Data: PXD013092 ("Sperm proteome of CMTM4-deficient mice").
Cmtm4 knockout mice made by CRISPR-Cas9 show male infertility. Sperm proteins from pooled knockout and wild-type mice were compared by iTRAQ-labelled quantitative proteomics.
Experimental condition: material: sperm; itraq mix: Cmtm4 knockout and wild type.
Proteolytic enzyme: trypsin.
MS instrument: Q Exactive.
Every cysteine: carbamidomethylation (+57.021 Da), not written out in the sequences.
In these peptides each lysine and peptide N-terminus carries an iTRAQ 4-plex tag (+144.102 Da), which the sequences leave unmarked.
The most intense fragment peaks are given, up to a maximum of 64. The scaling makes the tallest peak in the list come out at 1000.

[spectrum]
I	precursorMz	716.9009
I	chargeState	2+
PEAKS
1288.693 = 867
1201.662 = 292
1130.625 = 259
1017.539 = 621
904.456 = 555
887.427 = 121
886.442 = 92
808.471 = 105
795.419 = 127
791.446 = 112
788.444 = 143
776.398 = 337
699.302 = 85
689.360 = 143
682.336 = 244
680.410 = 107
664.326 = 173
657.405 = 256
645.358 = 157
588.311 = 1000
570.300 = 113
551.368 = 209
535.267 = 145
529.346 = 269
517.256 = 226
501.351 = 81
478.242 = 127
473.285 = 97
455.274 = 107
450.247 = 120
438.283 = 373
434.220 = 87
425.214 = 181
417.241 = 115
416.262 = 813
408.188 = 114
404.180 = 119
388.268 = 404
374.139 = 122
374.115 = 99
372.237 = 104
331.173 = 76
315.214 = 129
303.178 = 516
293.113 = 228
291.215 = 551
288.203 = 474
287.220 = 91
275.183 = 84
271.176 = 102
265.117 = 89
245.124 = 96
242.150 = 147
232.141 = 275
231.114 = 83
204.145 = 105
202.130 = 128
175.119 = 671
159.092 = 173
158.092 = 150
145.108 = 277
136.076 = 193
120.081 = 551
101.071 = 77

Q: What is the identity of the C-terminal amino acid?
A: R, that is, arginine.

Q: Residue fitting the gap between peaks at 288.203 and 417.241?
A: Observed difference: 129.038. Matching residue: glutamate (E). Residue mass: 129.043.

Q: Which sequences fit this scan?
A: SALLQMVEELR
Confidence in the match: high, 99%

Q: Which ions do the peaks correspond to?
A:
  175.119 y1+ +R
  288.203 y2+ +L
  417.241 y3+ +E
  645.358 y5+ +VE
  776.398 y6+ +M
  904.456 y7+ +Q
  1017.539 y8+ +L
  1130.625 y9+ +L
  1201.662 y10+ +A
  232.141 b1+ +S
  303.178 b2+ +A
  416.262 b3+ +L
  529.346 b4+ +L
  657.405 b5+ +Q
  788.444 b6+ +M
  158.092 y1-NH3+
  271.176 y2-NH3+
  886.442 y7-H2O+
  887.427 y7-NH3+
  204.145 a1+
  275.183 a2+
  388.268 a3+
  501.351 a4+
  231.114 internal-MV
  242.150 internal-LQ
  101.071 Q immonium
  145.108 intact tag